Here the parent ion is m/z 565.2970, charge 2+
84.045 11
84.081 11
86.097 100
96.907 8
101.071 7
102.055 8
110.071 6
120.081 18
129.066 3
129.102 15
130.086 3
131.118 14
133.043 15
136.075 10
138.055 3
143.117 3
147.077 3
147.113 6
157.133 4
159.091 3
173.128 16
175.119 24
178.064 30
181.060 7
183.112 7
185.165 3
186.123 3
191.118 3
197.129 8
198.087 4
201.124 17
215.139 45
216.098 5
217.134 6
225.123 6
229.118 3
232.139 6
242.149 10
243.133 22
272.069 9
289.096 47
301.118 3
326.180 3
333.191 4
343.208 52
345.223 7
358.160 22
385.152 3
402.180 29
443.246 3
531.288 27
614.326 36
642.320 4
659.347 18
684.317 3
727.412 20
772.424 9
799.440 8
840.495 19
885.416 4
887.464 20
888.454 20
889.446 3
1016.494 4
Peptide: LEDLQGELGR (firm)
Formula: C47H80N14O18; Precursor mass error: +1.7 ppm; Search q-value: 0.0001; Neutral mass: 1128.579 Da; Residues whose order the peaks leave open: G6-E7
Fragment matches: 175.119 (y1); 232.139 (y2); 345.223 (y3); 531.288 (y5); 659.347 (y6); 772.424 (y7); 887.464 (y8); 1016.494 (y9); 243.133 (b2); 358.160 (b3); 642.320 (y6-NH3); 225.123 (b2-H2O); 215.139 (a2); 84.045 (imm(E-H2O)); 86.097 (imm(L/I)); 101.071 (imm(Q)); 102.055 (imm(E))

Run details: Conditions of this sample: organism: cyanobacterial consortium (Candidatus Phormidium alkaliphilum with heterotrophic bacteria); material: cell pellet; treatment: 13C-bicarbonate (2% 13C); setting: stirred photobioreactor, 16:8 h light:dark. Proteolysis was carried out with trypsin. Recorded with HCD fragmentation (instrument: Q Exactive).